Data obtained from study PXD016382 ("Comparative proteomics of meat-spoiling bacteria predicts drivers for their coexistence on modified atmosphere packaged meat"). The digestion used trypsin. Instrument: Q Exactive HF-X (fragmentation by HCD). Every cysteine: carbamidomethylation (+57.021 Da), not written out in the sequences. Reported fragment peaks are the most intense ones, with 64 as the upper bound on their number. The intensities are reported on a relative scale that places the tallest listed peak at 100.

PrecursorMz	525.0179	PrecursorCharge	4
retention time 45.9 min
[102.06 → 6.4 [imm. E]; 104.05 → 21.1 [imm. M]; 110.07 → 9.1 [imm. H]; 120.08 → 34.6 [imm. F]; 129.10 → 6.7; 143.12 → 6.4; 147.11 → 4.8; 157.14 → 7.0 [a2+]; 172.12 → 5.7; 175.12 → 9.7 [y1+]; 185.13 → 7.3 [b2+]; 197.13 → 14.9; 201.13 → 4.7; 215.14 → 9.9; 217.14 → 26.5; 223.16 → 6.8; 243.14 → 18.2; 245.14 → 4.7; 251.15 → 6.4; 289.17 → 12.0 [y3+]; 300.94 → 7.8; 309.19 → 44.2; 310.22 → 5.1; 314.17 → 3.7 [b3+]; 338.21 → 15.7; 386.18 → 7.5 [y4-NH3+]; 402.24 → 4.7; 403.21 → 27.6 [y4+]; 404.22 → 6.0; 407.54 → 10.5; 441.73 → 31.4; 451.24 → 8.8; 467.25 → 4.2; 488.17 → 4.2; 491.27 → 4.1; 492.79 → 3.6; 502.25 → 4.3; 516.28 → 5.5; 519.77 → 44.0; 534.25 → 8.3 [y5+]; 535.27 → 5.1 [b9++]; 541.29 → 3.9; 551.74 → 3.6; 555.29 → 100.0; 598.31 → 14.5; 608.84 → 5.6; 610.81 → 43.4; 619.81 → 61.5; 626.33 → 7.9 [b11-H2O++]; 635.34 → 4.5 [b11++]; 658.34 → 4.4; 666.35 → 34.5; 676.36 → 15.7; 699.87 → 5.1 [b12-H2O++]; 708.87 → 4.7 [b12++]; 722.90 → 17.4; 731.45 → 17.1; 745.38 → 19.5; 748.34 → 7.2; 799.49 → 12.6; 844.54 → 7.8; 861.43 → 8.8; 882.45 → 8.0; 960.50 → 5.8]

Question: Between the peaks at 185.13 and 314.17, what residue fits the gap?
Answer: A gap of 129.04 fits glutamate (E), residue mass 129.04.

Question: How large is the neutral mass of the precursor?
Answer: It comes to 2096.042 Da, via (m/z − 1.00728) × 4.

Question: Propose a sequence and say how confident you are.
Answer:
  IAETEKYPHVTFFMNGGR (99%)